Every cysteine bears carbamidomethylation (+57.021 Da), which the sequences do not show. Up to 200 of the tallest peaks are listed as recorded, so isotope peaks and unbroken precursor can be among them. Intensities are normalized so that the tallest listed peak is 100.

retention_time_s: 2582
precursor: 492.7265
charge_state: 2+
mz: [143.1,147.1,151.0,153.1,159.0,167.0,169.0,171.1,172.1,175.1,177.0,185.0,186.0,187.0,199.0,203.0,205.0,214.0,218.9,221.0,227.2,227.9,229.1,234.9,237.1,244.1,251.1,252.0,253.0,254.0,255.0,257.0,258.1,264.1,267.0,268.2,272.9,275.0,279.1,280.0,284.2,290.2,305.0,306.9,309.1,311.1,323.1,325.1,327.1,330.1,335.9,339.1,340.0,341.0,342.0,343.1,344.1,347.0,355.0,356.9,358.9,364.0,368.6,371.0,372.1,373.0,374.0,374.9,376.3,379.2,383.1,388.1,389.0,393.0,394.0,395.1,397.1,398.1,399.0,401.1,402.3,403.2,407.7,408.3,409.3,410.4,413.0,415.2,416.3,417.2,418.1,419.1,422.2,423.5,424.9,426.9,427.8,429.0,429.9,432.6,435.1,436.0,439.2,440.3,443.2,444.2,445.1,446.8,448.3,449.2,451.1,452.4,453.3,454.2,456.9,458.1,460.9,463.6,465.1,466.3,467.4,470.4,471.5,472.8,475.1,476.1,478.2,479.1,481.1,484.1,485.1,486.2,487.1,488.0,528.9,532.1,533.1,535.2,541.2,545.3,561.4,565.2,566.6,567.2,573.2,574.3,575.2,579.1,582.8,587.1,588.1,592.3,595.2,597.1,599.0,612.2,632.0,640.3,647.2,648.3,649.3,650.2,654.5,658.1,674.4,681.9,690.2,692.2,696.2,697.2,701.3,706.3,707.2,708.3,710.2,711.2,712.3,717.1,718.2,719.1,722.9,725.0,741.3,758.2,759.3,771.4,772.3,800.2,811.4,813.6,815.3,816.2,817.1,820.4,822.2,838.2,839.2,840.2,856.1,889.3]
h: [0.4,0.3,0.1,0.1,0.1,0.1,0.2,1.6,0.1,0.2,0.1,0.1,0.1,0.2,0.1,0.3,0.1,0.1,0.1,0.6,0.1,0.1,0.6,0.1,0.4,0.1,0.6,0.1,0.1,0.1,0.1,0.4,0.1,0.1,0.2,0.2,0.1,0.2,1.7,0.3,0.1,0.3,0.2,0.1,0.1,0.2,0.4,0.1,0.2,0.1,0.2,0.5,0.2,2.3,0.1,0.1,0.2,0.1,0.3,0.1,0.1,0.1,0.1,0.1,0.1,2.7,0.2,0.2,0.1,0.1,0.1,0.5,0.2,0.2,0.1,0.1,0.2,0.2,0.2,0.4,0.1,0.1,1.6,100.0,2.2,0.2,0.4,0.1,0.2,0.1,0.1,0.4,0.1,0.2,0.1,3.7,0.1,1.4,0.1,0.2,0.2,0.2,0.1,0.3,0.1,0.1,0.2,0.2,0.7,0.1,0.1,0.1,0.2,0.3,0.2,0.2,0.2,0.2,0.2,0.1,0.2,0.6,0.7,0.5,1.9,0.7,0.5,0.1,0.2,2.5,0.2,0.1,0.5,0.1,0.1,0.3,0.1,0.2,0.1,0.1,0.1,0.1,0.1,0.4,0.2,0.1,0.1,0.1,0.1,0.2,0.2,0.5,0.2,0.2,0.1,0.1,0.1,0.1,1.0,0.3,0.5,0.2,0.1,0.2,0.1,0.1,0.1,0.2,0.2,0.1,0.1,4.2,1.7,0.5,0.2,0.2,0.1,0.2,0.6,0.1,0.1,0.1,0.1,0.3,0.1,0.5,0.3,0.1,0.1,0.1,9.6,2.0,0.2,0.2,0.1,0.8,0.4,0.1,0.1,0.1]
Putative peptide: not identified
Measured neutral mass: 983.438 Da

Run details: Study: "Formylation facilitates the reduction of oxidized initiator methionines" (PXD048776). Sample: Escherichia coli. The peptides result from digestion with trypsin. Dissociation method: CID. Expect fragment mass errors of up to 0.5 m/z.